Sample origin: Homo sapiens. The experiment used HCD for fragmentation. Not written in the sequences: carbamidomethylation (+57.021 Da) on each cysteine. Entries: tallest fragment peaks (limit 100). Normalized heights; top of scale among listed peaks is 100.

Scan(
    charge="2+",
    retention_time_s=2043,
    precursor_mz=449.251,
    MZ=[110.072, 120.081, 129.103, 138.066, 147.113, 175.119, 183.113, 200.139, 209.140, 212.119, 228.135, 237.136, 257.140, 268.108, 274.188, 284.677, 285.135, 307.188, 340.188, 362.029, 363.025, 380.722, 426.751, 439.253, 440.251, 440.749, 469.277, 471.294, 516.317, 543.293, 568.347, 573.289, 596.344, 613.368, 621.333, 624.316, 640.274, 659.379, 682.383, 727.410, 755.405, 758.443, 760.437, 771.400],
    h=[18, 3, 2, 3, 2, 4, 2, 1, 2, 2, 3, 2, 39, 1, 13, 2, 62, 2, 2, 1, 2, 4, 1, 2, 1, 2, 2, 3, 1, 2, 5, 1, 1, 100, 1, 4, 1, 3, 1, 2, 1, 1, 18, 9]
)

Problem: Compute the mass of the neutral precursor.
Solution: Computed: 896.487 Da. Method: (m/z − 1.00728) × 2.

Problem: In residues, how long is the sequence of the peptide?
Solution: Its length is 7 residues.

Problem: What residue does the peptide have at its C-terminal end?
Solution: Arginine, written R.

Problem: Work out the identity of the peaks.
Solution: 175.12 -> y1, 274.19 -> y2, 516.32 -> y4, 613.37 -> y5, 307.19 -> y5 2+, 760.44 -> y6, 380.72 -> y6 2+, 285.14 -> b2, 624.32 -> b5, 596.34 -> y5-NH3, 257.14 -> a2, 440.25 -> precursor-H2O 2+, 340.19 -> PIE internal, 439.25 -> PIEV internal, 110.07 -> Imm-H, 120.08 -> Imm-F

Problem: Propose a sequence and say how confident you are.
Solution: HFPIEVR (high)

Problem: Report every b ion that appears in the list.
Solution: b2 and b5.